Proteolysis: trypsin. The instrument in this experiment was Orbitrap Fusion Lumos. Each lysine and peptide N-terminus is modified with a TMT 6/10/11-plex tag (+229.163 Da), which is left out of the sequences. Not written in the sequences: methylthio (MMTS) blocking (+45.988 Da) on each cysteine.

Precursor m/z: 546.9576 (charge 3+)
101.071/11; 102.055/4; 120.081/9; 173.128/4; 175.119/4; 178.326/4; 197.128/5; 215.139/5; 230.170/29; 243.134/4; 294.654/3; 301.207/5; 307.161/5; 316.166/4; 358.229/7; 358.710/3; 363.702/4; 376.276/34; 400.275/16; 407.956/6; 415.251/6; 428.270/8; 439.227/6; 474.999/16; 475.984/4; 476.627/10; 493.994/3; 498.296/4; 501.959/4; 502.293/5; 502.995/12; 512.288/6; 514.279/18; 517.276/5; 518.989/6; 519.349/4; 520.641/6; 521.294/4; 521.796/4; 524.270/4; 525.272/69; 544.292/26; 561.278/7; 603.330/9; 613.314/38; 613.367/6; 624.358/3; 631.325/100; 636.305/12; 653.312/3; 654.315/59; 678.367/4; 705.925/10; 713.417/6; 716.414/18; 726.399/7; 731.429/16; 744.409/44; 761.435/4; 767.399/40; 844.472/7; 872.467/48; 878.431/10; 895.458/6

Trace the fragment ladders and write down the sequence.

Converting the precursor at m/z 546.9576 (3+) to neutral mass gives 1637.851 Da.

Reading the y ions from the C-terminus, with water plus a proton (19.018) as the start:
y1 376.276: +357.258 = K(+229.16)
y2 525.272: +148.996 = C(+45.99)
y3 654.315: +129.043 = E
y4 767.399: +113.084 = L/I
y5 895.458: +128.059 = Q
The last y ion falls 743.40 short of MH+, which corresponds to a stretch that the mass alone does not identify

Stepping through the b ions from the N-terminus, beginning from a proton (1.007):
b1 358.229: +357.222 = Q with the terminal +229.16
b2 415.251: +57.022 = G
b3 544.292: +129.041 = E
b4 631.325: +87.033 = S
b5 744.409: +113.084 = L/I
b6 872.467: +128.058 = Q

QGESIQLECK matches; calculated mass 1637.852 Da. Note that the steps do not separate L from I.

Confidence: 99%
Ion assignments: 376.28 = y1; 525.27 = y2; 654.32 = y3; 767.40 = y4; 895.46 = y5; 358.23 = b1; 415.25 = b2; 544.29 = b3; 631.33 = b4; 744.41 = b5; 872.47 = b6; 636.31 = y3-H2O; 878.43 = y5-NH3; 439.23 = y5-H2O^2; 613.31 = b4-H2O; 726.40 = b5-H2O; 603.33 = a4; 716.41 = a5; 844.47 = a6; 215.14 = int(LE-CO); 243.13 = int(LE); 101.07 = immonium Q; 102.06 = immonium E; 230.17 = tag ion